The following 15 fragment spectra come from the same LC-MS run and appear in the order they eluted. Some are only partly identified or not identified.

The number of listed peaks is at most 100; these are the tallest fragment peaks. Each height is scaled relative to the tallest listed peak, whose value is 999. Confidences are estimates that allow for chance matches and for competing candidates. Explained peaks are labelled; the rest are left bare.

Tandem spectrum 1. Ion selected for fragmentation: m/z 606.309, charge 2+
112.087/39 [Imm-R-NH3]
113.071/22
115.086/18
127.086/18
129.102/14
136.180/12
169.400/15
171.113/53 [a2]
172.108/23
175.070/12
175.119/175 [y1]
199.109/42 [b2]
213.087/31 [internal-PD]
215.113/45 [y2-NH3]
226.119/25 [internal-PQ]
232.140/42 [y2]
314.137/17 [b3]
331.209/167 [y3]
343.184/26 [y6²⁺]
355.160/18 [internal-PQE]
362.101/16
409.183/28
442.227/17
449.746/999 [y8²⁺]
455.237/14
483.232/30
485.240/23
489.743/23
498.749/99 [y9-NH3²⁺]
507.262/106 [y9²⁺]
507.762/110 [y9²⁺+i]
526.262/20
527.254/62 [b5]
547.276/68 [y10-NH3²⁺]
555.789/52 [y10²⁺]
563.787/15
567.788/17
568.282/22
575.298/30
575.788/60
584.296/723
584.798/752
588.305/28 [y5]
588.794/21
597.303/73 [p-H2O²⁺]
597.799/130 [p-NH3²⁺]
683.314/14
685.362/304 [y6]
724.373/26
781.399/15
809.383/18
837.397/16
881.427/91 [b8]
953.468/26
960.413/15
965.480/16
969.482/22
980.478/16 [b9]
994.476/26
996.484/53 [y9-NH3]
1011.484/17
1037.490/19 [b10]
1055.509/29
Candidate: TPDGRPQEVGR (prob. 99%)
Molecular formula: C49H82N18O18
Share of listed intensity explained: 57%
Source protein: Integrin alpha-5 (ITGA5, P08648)
Order taken from the database: G4-R5, Q7-E8

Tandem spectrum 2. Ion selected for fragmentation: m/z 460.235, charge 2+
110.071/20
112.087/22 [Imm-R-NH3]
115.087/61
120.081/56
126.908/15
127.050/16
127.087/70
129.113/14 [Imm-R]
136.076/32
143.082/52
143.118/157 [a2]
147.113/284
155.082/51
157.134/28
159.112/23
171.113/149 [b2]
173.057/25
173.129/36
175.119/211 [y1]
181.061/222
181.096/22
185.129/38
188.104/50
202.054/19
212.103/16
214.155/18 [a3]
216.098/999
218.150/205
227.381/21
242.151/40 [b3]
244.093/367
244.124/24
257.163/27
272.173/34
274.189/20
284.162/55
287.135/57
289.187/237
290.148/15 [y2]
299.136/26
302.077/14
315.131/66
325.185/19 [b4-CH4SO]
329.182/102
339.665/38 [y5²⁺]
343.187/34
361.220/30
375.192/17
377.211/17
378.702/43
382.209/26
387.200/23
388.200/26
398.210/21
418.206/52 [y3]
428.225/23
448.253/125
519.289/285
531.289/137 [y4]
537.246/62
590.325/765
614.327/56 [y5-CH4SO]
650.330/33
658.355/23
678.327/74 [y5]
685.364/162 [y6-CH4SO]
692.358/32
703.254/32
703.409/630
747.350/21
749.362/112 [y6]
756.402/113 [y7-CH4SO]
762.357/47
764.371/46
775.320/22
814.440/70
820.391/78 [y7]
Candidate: VAAM[+15.9949]LQDR (prob. 99%)
Molecular formula: C37H66N12O13S
Share of listed intensity explained: 20%
Source protein: 17-beta-hydroxysteroid dehydrogenase type 2 (HSD17B2, P37059)
Order taken from the database: none

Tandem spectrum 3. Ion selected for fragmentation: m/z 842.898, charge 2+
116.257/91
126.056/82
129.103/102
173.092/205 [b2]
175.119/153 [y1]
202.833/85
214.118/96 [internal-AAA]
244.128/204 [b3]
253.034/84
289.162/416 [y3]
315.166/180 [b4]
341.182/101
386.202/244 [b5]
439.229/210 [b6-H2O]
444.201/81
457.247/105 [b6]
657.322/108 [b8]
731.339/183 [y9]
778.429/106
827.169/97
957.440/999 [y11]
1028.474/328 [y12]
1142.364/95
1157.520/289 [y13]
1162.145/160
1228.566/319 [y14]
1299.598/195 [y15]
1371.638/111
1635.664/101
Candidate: TAAAAAAEAPEGAAAGDGGR (prob. 99%)
Molecular formula: C67H109N23O28
Share of listed intensity explained: 77%
Source protein: Oxytocin receptor (OXTR, P30559)
Order taken from the database: T1-A2, P10-E11, G12-D17

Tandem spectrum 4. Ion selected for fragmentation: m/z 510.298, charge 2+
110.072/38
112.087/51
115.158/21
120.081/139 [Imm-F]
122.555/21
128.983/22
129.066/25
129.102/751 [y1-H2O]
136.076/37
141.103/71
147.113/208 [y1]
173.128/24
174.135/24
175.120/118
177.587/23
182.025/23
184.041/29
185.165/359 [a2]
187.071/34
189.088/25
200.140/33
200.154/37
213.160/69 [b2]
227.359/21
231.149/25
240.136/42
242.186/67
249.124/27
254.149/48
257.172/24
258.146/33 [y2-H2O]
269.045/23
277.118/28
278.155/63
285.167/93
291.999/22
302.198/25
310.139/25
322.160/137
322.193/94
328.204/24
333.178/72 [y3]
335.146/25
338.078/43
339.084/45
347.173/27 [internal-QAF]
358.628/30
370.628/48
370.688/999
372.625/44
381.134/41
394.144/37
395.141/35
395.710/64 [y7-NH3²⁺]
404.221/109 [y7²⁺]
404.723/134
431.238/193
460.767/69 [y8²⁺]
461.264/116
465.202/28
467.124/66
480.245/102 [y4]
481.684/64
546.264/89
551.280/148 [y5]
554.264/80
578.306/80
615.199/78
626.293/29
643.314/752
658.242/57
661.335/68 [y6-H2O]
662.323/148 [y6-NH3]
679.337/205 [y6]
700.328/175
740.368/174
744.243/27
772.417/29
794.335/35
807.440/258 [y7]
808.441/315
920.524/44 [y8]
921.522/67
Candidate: VLKQAFGEK (prob. 99%)
Molecular formula: C47H78N12O13
Share of listed intensity explained: 35%
Source protein: Syntenin-1 (SDCBP, O00560)
Order taken from the database: G7-E8

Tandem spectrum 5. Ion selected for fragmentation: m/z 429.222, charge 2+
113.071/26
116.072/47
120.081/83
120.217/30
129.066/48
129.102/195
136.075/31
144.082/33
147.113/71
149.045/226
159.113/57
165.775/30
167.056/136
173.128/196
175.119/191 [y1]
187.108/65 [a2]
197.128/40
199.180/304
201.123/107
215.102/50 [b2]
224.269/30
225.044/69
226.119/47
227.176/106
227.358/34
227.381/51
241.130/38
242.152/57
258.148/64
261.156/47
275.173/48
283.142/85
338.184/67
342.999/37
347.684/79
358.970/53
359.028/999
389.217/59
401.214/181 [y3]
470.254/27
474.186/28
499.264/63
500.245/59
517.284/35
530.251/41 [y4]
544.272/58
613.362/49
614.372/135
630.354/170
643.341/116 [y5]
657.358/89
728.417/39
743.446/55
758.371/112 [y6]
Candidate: VDLEPER (prob. 90%)
Molecular formula: C36H60N10O14
Share of listed intensity explained: 15%
Source protein: Ras-related protein Rap-2c (RAP2C, Q9Y3L5)
Order taken from the database: P5-E6

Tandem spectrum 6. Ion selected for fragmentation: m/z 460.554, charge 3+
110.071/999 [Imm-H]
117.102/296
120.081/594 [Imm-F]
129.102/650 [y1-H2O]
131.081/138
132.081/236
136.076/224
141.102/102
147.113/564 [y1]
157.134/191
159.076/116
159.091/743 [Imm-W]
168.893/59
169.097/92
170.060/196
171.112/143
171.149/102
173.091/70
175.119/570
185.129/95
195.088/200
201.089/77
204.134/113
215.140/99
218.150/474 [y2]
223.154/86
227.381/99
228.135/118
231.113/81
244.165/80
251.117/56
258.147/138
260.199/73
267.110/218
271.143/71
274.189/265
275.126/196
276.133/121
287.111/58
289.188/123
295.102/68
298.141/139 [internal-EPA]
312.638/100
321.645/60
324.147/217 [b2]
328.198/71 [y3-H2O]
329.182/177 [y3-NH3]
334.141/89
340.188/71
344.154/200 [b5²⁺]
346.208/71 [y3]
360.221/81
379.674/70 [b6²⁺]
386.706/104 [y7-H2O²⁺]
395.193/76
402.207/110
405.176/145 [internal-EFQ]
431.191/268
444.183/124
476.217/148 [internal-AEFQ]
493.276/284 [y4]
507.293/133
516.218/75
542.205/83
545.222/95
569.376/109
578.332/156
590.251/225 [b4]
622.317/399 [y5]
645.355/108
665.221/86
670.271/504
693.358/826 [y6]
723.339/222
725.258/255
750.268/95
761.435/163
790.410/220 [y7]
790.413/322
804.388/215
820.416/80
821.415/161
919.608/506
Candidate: WHHEPAEFQAK (prob. 99%)
Molecular formula: C64H86N18O17
Share of listed intensity explained: 44%
Source protein: Beta-hexosaminidase subunit beta (HEXB, P07686)
Order taken from the database: W1-H2, H3-E4

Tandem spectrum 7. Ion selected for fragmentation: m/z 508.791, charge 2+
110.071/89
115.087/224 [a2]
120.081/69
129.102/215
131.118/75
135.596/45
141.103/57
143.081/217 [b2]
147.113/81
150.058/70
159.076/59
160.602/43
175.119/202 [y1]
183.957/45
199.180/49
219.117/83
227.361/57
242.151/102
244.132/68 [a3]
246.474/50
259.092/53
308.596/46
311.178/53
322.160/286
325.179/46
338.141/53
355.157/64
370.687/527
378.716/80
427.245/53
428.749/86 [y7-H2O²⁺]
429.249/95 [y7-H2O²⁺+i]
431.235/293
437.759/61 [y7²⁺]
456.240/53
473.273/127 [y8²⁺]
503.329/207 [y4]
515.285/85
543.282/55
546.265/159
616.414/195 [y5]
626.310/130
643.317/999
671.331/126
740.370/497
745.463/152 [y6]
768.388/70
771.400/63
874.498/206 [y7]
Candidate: AAEELSKLR (prob. 99%)
Molecular formula: C43H77N13O15
Share of listed intensity explained: 27%
Source protein: Programmed cell death 6-interacting protein (PDCD6IP, Q8WUM4)
Order taken from the database: S6-L8

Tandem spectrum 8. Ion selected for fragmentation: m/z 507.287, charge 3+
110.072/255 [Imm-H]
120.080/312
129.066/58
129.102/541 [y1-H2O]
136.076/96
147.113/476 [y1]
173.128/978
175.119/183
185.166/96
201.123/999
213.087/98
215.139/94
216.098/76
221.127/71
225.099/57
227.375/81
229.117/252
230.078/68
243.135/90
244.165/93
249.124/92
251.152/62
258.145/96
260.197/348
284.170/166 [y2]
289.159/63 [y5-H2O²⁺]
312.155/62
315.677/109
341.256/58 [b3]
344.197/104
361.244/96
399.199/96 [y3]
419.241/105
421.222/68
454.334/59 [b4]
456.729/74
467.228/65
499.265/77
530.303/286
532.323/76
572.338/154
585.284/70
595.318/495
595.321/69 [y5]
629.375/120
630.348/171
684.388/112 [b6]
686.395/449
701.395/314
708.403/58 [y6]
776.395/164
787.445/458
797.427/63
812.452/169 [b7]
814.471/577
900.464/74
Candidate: KVIIDDQLPVDHK (prob. 90%)
Molecular formula: C68H114N18O21
Share of listed intensity explained: 20%
Source protein: Calpain-7 (CAPN7, Q9Y6W3)
Order taken from the database: K1-I3, P9-V10
Looks chimeric with: DLTGVQNLR (2+, m/z 508.28): 175.119 [y1] | 229.117 [b2] | 530.303 [y4] | 629.375 [y5] | 686.395 [y6] | 787.445 [y7]

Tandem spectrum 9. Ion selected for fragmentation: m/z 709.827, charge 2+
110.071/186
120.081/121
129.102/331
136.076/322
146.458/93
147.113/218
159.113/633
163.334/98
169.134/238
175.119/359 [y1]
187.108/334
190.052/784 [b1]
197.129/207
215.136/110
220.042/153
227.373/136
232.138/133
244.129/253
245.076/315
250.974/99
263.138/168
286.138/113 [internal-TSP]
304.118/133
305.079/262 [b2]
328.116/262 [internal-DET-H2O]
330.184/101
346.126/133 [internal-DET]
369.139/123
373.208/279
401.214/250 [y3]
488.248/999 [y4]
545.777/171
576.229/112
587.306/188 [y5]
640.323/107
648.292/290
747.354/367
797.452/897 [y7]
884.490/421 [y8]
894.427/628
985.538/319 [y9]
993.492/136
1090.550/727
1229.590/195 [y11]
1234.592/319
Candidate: [+42.0106]-M[+15.9949]DETSPLVSPER (prob. 99%)
Molecular formula: C58H95N15O24S
Share of listed intensity explained: 40%
Source protein: Phosphatidylinositol 4-kinase type 2-alpha (PI4K2A, Q9BTU6)
Order taken from the database: P6-L7, P10-E11

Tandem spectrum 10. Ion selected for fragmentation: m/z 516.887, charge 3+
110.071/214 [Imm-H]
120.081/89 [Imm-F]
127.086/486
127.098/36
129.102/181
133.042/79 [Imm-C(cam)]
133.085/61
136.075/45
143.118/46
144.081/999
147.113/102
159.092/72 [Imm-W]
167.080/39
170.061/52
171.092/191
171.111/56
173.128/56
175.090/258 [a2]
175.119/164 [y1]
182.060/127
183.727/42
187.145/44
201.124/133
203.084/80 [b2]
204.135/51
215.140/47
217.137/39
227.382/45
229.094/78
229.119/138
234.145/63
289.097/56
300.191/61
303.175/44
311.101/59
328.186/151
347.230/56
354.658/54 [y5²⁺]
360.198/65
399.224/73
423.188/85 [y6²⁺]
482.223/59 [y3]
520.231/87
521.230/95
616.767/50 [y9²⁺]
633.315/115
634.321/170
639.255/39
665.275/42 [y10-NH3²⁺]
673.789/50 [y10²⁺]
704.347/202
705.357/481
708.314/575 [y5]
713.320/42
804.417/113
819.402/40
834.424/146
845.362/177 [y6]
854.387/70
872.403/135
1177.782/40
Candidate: AMNNSWHPEC[+57.0215]FR (prob. 99%)
Molecular formula: C66H93N21O19S2
Share of listed intensity explained: 27%
Order taken from the database: A1-M2, N4-W6, P8-E9, C10-F11

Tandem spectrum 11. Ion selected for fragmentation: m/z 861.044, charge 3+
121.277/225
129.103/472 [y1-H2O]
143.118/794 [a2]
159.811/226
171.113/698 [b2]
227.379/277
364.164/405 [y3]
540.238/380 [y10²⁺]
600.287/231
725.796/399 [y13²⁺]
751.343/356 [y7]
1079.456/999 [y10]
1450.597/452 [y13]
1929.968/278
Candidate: GLLDSEDC[+57.0215]KLPC[+57.0215]NPC[+57.0215]ATTNAC[+57.0215]GK (prob. 60%) or none of these (prob. 40%)

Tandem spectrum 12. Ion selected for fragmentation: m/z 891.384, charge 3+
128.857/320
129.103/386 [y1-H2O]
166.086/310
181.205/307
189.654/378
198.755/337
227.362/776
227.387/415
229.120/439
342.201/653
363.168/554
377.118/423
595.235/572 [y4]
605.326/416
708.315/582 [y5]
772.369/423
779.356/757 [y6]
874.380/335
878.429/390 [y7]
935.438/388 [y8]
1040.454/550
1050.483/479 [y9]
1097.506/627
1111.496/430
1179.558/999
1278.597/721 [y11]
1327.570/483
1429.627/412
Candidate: SPEC[+57.0215]DKDTSIC[+57.0215]TDLDGVALC[+57.0215]QC[+57.0215]K (prob. 90%)
Molecular formula: C105H174N30O43S4
Share of listed intensity explained: 31%
Source protein: Protein HEG homolog 1 (HEG1, Q9ULI3)
Order taken from the database: S1-T12, D13-L14, C20-K23

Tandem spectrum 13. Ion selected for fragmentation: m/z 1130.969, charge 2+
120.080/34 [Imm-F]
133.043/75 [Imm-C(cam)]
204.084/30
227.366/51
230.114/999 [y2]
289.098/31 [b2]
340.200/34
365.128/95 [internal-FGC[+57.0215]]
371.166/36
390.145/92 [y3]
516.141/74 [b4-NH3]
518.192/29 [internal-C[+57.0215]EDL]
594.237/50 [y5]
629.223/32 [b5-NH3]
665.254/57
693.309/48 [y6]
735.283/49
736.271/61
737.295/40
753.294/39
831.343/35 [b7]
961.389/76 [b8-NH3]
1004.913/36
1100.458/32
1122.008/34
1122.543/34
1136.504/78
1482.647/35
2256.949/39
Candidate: QC[+57.0215]EDLANFTENM[+15.9949]VVFGC[+57.0215]PN (prob. 90%)
Molecular formula: C94H141N25O34S3
Share of listed intensity explained: 71%
Source protein: Complement C3 (C3, Q2UVX4)
Order taken from the database: Q1-C2, E3-N7, F8-V13, F15-G16, P18-N19

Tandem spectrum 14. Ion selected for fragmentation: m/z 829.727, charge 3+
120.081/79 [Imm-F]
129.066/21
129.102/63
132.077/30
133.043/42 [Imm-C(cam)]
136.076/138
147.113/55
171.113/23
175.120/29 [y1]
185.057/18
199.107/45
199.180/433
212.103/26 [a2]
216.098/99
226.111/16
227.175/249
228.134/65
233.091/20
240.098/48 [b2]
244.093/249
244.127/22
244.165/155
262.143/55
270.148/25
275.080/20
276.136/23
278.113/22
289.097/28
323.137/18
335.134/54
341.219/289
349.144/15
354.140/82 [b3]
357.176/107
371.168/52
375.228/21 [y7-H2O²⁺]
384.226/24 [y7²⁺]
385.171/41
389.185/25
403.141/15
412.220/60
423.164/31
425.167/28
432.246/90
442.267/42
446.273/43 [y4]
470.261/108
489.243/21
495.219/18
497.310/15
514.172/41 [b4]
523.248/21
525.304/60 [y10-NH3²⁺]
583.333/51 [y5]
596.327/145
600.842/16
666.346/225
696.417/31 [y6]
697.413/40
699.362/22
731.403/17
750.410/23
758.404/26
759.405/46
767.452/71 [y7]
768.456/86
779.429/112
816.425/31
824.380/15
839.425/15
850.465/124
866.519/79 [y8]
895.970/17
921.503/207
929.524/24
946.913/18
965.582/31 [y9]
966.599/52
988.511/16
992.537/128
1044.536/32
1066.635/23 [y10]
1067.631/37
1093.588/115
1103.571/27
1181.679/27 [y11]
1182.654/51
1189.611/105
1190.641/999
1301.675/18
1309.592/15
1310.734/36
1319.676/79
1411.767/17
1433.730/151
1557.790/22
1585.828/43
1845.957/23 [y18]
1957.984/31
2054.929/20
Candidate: [-17.0265]-QQNC[+57.0215]QGGFSSTQDTVVALHALSR (prob. 90%)
Molecular formula: C103H163N33O37S
Share of listed intensity explained: 12%
Source protein: Alpha-2-macroglobulin (A2M, Q7SIH1)
Order taken from the database: Q1-Q2, G6-Q12, A20-S22

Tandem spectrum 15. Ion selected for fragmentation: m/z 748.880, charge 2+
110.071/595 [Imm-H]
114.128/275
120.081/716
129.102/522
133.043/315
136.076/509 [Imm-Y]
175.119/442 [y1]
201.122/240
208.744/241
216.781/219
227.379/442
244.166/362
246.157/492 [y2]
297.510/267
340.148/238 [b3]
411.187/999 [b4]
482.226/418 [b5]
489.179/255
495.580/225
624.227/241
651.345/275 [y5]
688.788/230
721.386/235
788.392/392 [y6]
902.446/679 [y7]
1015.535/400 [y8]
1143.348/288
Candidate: [-17.0265]-QLDAAINHYIEAR (prob. 99%)
Molecular formula: C66H101N19O21
Share of listed intensity explained: 52%
Source protein: Intraflagellar transport protein 172 homolog (IFT172, Q9UG01)
Order taken from the database: Q1-D3, Y9-E11

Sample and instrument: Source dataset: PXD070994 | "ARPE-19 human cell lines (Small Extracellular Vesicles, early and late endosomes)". The biological material was derived from Homo sapiens. Conditions of this sample: strain: ARPE-19; material: small extracellular vesicles. The protease used was trypsin. MS instrument: Q Exactive HF.